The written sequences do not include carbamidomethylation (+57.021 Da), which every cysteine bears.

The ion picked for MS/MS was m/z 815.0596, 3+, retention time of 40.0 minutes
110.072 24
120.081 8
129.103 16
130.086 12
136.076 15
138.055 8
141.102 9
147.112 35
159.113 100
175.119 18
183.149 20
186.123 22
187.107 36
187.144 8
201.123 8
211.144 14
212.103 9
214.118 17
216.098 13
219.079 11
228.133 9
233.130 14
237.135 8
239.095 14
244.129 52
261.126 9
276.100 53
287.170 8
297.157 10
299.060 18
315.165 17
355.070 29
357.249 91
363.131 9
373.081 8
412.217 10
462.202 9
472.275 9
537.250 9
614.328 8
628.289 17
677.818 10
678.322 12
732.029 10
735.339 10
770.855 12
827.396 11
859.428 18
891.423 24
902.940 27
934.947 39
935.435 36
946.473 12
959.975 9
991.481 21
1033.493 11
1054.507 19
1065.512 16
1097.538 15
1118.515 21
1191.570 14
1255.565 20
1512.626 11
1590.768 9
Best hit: SVGAM[+15.9949]LSGAIADVHGDQGM[+15.9949]AADPIK
Estimated confidence: almost certain
Error: +2.1 ppm
Explained intensity: 72%
Backbone bonds with an ion: 16 of 24
Measured neutral mass: 2442.157 Da
Order not fixed by the main ion series: S1-V2, G8-A9, G15-D16, Q17-A21, P23-I24
Identified fragments:
110.072 24 immonium H
120.081 8 ?
129.103 16 y1-H2O
130.086 12 y1-NH3
136.076 15 ?
138.055 8 ?
141.102 9 ?
147.112 35 y1
159.113 100 a2
175.119 18 ?
183.149 20 PI-CO internal
186.123 22 ?
187.107 36 b2
187.144 8 ?
201.123 8 LS internal
211.144 14 PI internal
212.103 9 ?
214.118 17 ?
216.098 13 SGA internal
219.079 11 AM[+15.9949] internal
228.133 9 VGA internal
233.130 14 M[+15.9949]L-CO internal
237.135 8 VH internal
239.095 14 ?
244.129 52 b3
261.126 9 M[+15.9949]L internal
276.100 53 GAM[+15.9949] internal
287.170 8 a4
297.157 10 b4-H2O
299.060 18 ?
315.165 17 b4
355.070 29 ?
357.249 91 y3
363.131 9 ?
373.081 8 ?
412.217 10 ?
462.202 9 b5
472.275 9 y4
537.250 9 ?
614.328 8 ?
628.289 17 y12++
677.818 10 y13++
678.322 12 y13++ 13C
732.029 10 ?
735.339 10 y14++
770.855 12 y15++
827.396 11 y16++
859.428 18 y18-CH4SO++
891.423 24 y18++
902.940 27 y19-CH4SO++
934.947 39 y19++
935.435 36 ?
946.473 12 y9
959.975 9 ?
991.481 21 y20++
1033.493 11 ?
1054.507 19 y11-CH4SO
1065.512 16 ?
1097.538 15 ?
1118.515 21 y11
1191.570 14 y12-CH4SO
1255.565 20 y12
1512.626 11 ?
1590.768 9 ?

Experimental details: The proteins underwent trypsin digestion. Acquisition details: instrument Q Exactive, fragmentation HCD.